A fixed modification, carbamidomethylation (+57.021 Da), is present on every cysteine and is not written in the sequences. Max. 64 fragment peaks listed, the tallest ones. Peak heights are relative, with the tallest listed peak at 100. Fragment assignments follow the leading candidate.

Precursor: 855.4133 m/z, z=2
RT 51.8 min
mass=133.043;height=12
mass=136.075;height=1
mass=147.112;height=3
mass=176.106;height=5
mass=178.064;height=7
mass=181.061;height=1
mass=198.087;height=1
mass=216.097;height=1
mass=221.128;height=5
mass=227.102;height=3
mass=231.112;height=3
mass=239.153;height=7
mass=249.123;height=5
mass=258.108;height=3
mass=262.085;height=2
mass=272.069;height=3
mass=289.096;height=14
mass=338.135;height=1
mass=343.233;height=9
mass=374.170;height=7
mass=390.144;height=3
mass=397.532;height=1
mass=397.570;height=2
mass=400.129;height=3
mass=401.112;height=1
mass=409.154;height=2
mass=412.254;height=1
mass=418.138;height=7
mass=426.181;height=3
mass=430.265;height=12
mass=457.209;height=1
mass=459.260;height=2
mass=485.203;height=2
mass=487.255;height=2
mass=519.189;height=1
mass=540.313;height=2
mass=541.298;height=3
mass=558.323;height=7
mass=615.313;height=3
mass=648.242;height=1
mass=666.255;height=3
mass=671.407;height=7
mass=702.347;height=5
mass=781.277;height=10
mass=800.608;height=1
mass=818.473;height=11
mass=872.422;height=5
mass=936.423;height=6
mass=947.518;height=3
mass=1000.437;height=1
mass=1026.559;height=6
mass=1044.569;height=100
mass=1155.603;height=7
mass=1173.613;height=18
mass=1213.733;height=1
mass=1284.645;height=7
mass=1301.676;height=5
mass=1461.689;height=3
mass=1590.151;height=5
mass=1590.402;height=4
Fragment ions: [(147.112, "y1 +K"), (343.233, "y3 +PV"), (430.265, "y4 +S"), (558.323, "y5 +Q"), (671.407, "y6 +I"), (818.473, "y7 +F"), (947.518, "y8 +E"), (1044.569, "y9 +P"), (1173.613, "y10 +E"), (1301.676, "y11 +Q"), (1461.689, "y12 +C"), (249.123, "b2 +FT"), (409.154, "b3 +C"), (666.255, "b5 +QE"), (412.254, "y4-H2O"), (540.313, "y5-H2O"), (541.298, "y5-NH3"), (1026.559, "y9-H2O"), (1155.603, "y10-H2O"), (1284.645, "y11-NH3"), (231.112, "b2-H2O"), (648.242, "b5-H2O"), (221.128, "a2"), (198.087, "QS-H2O internal"), (216.097, "QS internal"), (227.102, "EP internal"), (258.108, "QE internal"), (262.085, "TC internal"), (289.096, "CQ internal"), (374.170, "PEF internal"), (390.144, "TCQ internal"), (400.129, "CQE-H2O internal"), (418.138, "CQE internal"), (487.255, "PEFI internal"), (519.189, "TCQE internal"), (615.313, "PEFIQ internal"), (702.347, "PEFIQS internal"), (133.043, "immonium C(cam)")]
Putative peptide: FTCQEPEFIQSPVK (high)
Modified residues: only the fixed ones
Molecular formula: C77H116N18O24S
Calculated mass: 1708.8131 Da
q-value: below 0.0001
Neutral mass: 1708.812 Da

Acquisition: Taxon: Schistosoma mansoni. Recorded for this sample: material: esophageal fragment of adult worm; time: adult, 45 days after mouse infection. The sample was digested using trypsin. What were the spectra measured on? Q Exactive HF.